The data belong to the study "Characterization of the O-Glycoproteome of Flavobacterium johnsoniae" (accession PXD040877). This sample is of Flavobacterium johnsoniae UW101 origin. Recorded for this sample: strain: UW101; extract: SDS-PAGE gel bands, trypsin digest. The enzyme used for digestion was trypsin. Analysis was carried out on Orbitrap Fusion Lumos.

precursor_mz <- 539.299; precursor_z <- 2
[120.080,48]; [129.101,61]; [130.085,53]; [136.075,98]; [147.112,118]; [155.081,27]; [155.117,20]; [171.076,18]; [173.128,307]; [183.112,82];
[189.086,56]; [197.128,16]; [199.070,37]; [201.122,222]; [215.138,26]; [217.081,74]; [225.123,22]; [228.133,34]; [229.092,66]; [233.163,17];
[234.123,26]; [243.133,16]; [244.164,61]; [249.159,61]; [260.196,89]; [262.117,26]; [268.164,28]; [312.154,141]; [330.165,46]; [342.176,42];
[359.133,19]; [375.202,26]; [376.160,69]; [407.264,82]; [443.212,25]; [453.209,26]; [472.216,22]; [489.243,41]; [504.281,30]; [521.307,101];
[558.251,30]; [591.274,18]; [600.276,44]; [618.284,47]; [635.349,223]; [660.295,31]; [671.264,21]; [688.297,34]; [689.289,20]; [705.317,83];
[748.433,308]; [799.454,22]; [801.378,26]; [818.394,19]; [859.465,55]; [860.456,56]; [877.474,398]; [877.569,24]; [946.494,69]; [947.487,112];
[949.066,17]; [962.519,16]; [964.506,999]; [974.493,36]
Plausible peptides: {"ISELNNFLK": "99%"}
Explained intensity: 83%
Backbone bonds with an ion: 8 of 8
Protein match: Tetratricopeptide TPR_2 repeat protein (Fjoh_2246, A5FHQ3)
Location: 594-602
Protein's organism: Flavobacterium johnsoniae
Precursor neutral mass: 1076.583 Da
Residues whose order the peaks leave open: none
Peak identities: 120.08 F immonium, 129.10 y1-H2O, 130.09 y1-NH3, 147.11 y1, 173.13 a2, 183.11 b2-H2O, 189.09 int SE-CO, 199.07 int SE-H2O, 201.12 b2, 215.14 int EL-CO, 217.08 int SE, 225.12 int EL-H2O, 228.13 int LN, 229.09 int NN, 234.12 int NF-CO, 243.13 int EL, 260.20 y2, 262.12 int NF, 312.15 b3-H2O, 330.17 b3, 342.18 int LNN, 375.20 int NFL, 376.16 int NNF, 407.26 y3, 489.24 int LNNF, 504.28 y4-NH3, 521.31 y4, 635.35 y5, 748.43 y6, 801.38 b7-NH3, 818.39 b7, 859.47 y7-H2O, 860.46 y7-NH3, 877.47 y7, 946.49 y8-H2O, 947.49 y8-NH3, 964.51 y8